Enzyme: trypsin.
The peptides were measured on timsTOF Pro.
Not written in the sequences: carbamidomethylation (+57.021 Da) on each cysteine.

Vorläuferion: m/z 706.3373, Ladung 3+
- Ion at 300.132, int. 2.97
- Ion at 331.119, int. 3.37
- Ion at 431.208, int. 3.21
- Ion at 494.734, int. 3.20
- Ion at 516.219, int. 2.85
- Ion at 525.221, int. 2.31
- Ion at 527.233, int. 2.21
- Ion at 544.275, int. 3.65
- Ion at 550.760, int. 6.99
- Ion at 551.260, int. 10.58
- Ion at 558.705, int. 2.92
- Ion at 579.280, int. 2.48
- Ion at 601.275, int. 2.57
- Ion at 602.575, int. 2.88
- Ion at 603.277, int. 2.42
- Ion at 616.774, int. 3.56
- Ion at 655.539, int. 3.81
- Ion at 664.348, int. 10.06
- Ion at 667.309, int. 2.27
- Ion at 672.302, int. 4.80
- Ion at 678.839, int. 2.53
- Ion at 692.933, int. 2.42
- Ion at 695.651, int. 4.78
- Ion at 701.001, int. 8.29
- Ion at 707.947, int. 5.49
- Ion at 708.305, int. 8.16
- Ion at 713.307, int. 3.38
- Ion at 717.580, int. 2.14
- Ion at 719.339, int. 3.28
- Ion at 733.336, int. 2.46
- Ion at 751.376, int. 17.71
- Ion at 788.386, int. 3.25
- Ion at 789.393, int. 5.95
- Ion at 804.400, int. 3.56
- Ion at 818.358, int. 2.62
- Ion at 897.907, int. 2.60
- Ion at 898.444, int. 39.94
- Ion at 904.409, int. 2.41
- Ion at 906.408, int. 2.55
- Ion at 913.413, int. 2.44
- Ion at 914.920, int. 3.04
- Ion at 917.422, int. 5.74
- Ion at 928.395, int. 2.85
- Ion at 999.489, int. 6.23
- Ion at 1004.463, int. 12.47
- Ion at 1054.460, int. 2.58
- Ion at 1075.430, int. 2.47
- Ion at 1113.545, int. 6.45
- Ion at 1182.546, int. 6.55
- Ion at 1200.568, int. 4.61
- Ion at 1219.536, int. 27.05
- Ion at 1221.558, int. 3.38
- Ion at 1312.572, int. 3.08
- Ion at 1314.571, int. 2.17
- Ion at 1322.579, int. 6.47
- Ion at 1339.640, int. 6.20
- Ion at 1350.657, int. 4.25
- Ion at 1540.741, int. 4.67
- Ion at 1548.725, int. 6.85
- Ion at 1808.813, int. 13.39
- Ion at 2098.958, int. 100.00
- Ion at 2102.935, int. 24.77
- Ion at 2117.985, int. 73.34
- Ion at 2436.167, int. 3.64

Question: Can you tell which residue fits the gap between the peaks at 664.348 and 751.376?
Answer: The distance between the peaks is 87.028, which fits the residue mass of serine (S), 87.032.

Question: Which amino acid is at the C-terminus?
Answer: Lysine (K).

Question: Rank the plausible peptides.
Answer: YKPDANVESNTFSLTSESK
Confidence: confident, 99%

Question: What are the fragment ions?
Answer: y8 = 898.444, b11 = 1219.536, y7 = 751.376, y17-NH3 = 1808.813, b9 = 1004.463, y5 = 551.260, y6 = 664.348, b10-H2O(2+) = 550.760, b14-H2O = 1548.725, y11-H2O = 1182.546, y10 = 1113.545, y9 = 999.489, b8 = 917.422, b6-NH3 = 672.302, y11 = 1200.568, ESN internal = 331.119, b7 = 788.386, LTSE internal = 431.208, y12-NH3 = 1312.572, b11-H2O(2+) = 601.275, y17(2+) = 913.413, y17-H2O(2+) = 904.409

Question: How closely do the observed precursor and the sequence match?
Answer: m/z (calc) = 706.3393; error = -2.8 ppm.

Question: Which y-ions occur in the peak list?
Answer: y5, y6, y7, y8, y9, y10, y11 and y17.

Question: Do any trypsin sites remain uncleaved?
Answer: Missed cleavages: none.

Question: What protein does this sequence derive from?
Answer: Peptidase A1 domain-containing protein (PDIGIT_LOCUS2820, A0A9W4U7X2), residues 243 to 261.